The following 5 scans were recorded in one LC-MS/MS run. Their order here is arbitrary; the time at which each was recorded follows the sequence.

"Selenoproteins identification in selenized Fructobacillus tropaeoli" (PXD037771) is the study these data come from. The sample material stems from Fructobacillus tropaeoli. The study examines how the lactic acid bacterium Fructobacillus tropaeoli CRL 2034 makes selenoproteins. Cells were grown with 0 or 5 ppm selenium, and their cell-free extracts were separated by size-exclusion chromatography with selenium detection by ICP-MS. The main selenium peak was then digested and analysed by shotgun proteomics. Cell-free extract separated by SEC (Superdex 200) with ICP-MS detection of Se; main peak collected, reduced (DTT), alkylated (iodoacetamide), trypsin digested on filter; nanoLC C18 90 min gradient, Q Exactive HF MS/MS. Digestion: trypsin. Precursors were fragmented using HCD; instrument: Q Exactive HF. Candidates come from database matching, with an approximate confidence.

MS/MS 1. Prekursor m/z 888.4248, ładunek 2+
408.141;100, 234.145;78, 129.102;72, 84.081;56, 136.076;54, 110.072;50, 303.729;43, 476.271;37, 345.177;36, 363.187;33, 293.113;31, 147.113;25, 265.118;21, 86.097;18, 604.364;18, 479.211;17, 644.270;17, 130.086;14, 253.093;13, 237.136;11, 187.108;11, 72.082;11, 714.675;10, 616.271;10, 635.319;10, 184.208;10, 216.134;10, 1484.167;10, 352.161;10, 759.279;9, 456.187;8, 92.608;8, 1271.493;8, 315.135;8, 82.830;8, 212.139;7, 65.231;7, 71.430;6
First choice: YEDVHDGEQVKLESK [very strong]
Peak labels:
ion	m/z
immonium V	72.082
immonium K-NH3	84.081
immonium L/I	86.097
immonium H	110.072
y1-H2O	129.102
y1-NH3	130.086
immonium Y	136.076
y1	147.113
y2-H2O	216.134
y2	234.145
internal VH	237.136
internal HD	253.093
a2	265.118
b2	293.113
y3-H2O	345.177
internal DVH	352.161
y3	363.187
b3	408.141
y4	476.271
y5	604.364
a5	616.271
y11(2+)	635.319
b5	644.270
RT: 30.0 min

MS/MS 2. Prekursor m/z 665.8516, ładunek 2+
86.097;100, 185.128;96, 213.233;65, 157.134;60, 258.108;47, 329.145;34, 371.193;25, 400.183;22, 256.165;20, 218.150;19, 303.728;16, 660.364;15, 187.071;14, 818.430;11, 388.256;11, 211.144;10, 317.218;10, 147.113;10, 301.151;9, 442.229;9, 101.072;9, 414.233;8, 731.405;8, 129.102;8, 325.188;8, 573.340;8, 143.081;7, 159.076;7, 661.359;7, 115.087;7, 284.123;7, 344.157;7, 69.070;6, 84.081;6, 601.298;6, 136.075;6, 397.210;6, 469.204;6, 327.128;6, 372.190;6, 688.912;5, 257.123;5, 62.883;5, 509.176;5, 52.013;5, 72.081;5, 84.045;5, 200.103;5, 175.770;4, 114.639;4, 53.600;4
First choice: IAADAASASGQAVAK [very strong]
Peak labels:
ion	m/z
immonium V	72.081
immonium Q-NH3	84.045
immonium K-NH3	84.081
immonium L/I	86.097
immonium Q	101.072
internal AA-CO	115.087
y1-H2O	129.102
internal AA	143.081
y1	147.113
a2	157.134
internal AS	159.076
b2	185.128
internal AD	187.071
internal QA	200.103
y2	218.150
b3	256.165
internal GQA	257.123
internal AAD	258.108
internal AASA	301.151
y3	317.218
internal AADA	329.145
internal ASGQ	344.157
b4	371.193
y4	388.256
a5	414.233
b5	442.229
y6	573.340
y7	660.364
y8	731.405
y9	818.430
RT: 28.0 min

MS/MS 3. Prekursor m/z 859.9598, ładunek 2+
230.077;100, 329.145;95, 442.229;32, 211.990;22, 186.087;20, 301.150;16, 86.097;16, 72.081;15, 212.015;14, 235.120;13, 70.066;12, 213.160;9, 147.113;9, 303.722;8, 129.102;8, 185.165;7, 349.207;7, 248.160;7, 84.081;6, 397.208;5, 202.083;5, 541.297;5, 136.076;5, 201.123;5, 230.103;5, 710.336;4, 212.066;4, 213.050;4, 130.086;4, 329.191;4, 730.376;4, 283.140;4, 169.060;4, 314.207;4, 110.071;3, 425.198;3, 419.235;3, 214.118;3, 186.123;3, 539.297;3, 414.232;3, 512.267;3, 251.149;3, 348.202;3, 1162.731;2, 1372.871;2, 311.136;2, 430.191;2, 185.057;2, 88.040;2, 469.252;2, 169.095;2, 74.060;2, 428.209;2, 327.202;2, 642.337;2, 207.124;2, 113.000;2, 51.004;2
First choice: DNVLVTPHIAFYTTK [very strong]
Peak labels:
ion	m/z
immonium P	70.066
immonium V	72.081
immonium T	74.060
immonium K-NH3	84.081
immonium L/I	86.097
a1	88.040
immonium H	110.071
y1-H2O	129.102
y1-NH3	130.086
immonium Y	136.076
y1	147.113
internal VL-CO	185.165
internal NV-CO	186.123
internal VT	201.123
a2	202.083
internal PH-CO	207.124
b2-H2O	212.066
b2-NH3	213.050
internal VL	213.160
internal NV	214.118
b2	230.077
internal PH	235.120
y2	248.160
internal HI	251.149
a3	301.150
b3-H2O	311.136
internal LVT	314.207
internal NVL	327.202
b3	329.145
internal PHI	348.202
y3	349.207
a4	414.232
b4-NH3	425.198
b4	442.229
internal HIAF	469.252
y4	512.267
b5	541.297
y6	730.376
RT: 53.3 min

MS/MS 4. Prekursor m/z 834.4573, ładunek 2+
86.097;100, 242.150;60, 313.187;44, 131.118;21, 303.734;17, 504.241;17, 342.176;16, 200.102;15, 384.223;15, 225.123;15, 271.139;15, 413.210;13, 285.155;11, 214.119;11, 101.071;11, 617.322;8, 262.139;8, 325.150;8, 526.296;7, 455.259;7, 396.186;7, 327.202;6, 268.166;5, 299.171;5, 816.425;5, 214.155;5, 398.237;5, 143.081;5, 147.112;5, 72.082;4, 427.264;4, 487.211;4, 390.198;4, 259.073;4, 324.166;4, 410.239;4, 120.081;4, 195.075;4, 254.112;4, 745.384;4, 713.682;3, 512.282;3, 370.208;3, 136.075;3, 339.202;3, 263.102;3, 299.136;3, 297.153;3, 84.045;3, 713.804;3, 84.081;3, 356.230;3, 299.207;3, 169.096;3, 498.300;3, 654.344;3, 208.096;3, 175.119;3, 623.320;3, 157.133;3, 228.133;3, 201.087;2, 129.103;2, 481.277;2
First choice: IQAAAAQVVAQINQDK [very strong]
Peak labels:
ion	m/z
immonium V	72.082
immonium Q-NH3	84.045
immonium K-NH3	84.081
immonium L/I	86.097
immonium Q	101.071
y1-H2O	129.103
internal AA	143.081
y1	147.112
internal QA	200.102
internal AAA	214.119
a2	214.155
b2-NH3	225.123
internal QV	228.133
b2	242.150
y2	262.139
internal QAA	271.139
internal AAAA	285.155
internal AQV	299.171
b3	313.187
internal QVV	327.202
internal QAAA	342.176
a4	356.230
internal AAQV	370.208
b4	384.223
y3	390.198
internal AQVV	398.237
a5	427.264
b5	455.259
y4-NH3	487.211
a6	498.300
y4	504.241
b6	526.296
y5	617.322
y6	745.384
y7	816.425
RT: 46.6 min

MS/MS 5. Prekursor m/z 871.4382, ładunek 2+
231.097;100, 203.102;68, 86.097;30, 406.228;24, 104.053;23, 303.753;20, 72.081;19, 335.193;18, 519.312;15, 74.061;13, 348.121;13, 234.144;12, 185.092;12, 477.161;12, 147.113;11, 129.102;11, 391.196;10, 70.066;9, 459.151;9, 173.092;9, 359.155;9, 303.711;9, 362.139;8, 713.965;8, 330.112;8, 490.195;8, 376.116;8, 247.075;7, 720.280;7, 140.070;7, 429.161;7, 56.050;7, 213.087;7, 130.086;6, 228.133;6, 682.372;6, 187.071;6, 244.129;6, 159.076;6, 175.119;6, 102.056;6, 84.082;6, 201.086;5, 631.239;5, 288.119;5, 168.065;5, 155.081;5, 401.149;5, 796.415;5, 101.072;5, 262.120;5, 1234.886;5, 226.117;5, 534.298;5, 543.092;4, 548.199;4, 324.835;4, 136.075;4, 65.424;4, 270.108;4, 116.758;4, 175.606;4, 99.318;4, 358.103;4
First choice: TEMDTAAIINYLATSK [very strong]
Peak labels:
ion	m/z
a1	74.061
immonium K-NH3	84.082
immonium L/I	86.097
immonium E	102.056
immonium M	104.053
y1-H2O	129.102
y1-NH3	130.086
immonium Y	136.075
y1	147.113
internal TA-H2O	155.081
internal TA	173.092
a2	203.102
b2-H2O	213.087
internal TAA-H2O	226.117
internal IN	228.133
b2	231.097
y2	234.144
internal TAA	244.129
internal MD	247.075
internal DTA-H2O	270.108
internal DTA	288.119
internal MDT-H2O	330.112
y3	335.193
internal MDT	348.121
internal EMD-H2O	358.103
internal DTAA	359.155
b3	362.139
internal EMD	376.116
internal INY	391.196
y4	406.228
b4-H2O	459.151
b4	477.161
y5	519.312
b6-H2O	631.239
y6	682.372
b7	720.280
y7	796.415
RT: 64.4 min